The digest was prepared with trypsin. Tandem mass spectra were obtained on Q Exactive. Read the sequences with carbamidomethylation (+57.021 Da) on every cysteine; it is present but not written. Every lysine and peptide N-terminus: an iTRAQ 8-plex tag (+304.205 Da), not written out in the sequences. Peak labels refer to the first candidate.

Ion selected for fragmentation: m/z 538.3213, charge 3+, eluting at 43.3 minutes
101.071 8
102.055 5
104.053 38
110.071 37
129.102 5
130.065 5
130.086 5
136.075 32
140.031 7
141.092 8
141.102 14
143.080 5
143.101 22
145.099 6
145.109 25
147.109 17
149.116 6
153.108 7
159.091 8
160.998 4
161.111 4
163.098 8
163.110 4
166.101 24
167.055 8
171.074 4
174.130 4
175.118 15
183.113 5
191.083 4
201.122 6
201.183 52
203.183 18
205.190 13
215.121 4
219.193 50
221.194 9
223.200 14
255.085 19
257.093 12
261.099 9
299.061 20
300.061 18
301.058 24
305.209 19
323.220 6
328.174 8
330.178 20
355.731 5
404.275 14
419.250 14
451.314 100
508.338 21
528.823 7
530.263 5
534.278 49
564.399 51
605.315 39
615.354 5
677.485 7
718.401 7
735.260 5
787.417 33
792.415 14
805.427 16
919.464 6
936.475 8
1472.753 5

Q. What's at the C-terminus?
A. K, lysine.

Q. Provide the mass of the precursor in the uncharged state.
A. A neutral mass of 1611.942 Da follows from (m/z − 1.00728) × 3.

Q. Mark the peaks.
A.
mz,ion
451.314,y1 +K
564.399,y2 +I
677.485,y3 +I
419.250,b1 +N
534.278,b2 +D
605.315,b3 +A
718.401,b4 +L
805.427,b5 +S
936.475,b6 +M
787.417,b5-H2O
104.053,imm. M
305.209,tag ion

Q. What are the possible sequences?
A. NDALSMIIK
Reliability: 99%